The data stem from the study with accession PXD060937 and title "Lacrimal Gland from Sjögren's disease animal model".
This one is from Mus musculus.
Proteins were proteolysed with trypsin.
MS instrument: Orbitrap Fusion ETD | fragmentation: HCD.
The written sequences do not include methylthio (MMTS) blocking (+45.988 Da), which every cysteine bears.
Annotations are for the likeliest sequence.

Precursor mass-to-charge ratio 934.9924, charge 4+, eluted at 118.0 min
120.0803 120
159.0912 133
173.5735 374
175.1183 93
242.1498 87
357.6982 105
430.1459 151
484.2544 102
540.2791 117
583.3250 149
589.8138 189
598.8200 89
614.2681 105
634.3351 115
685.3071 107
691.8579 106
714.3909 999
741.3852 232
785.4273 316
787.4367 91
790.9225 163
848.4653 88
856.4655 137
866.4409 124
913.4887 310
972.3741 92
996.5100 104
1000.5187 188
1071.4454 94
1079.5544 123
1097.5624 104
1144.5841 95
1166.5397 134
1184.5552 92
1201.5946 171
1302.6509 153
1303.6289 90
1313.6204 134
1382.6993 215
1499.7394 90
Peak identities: 714.3909 (y6), 785.4273 (y7), 913.4887 (y9), 1382.6993 (b13), 1000.5187 (y10), 1201.5946 (y13), 1302.6509 (y14), 583.3250 (b5), 856.4655 (y8), 159.0912 (immonium W), 1079.5544 (b10-H2O), 540.2791 (int PTNVQ), 357.6982 (y6^2), 1097.5624 (b10), 996.5100 (b9), 484.2544 (b4), 1144.5841 (y12), 175.1183 (y1), 1184.5552 (y13-NH3), 242.1498 (int LQ)
ID: SPWLVGNELTVADVVLWSVLQQTGGSSGAAPTNVQR
Estimated probability: 0.90
Mods: none
Molecular formula: C165H262N46O53
Calculated mass: 3735.9220 Da
Error: +4.9 ppm
Explained intensity: 59%
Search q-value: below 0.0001
Species: Mus musculus
Precursor neutral mass: 3735.940 Da